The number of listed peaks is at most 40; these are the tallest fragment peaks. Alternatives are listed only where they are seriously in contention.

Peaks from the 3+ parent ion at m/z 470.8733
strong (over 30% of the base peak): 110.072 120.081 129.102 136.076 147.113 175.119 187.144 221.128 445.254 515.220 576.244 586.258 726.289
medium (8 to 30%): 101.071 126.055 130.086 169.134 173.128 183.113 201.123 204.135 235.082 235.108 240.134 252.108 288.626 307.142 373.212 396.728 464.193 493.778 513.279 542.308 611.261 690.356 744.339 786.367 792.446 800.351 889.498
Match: NREDAVDFC(+57.02)ER (firm, 99%)
Molecular formula: C56H87N19O22S | Mass error: -0.9 ppm | Matched intensity: 32% | Bonds covered: 6 of 10 | From protein: NADH dehydrogenase [ubiquinone] iron-sulfur protein 4, mitochondrial (DPMN_113720, A0A9D4KIR6) | Protein positions: 124-134 | Organism: Dreissena polymorpha | Precursor neutral mass: 1409.598 Da | Residues the ladder does not order: N1-D4, C9-E10
Peaks accounted for: b5 at 586.258, b4 at 515.220, imm. F at 120.081, y5 at 726.289, y1 at 175.119, y4 at 611.261, y3 at 464.193, b7 at 800.351

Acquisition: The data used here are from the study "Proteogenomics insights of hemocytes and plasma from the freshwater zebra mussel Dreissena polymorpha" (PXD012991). The sample originates from Dreissena polymorpha. The digestion used trypsin. Analysis was carried out on Q Exactive.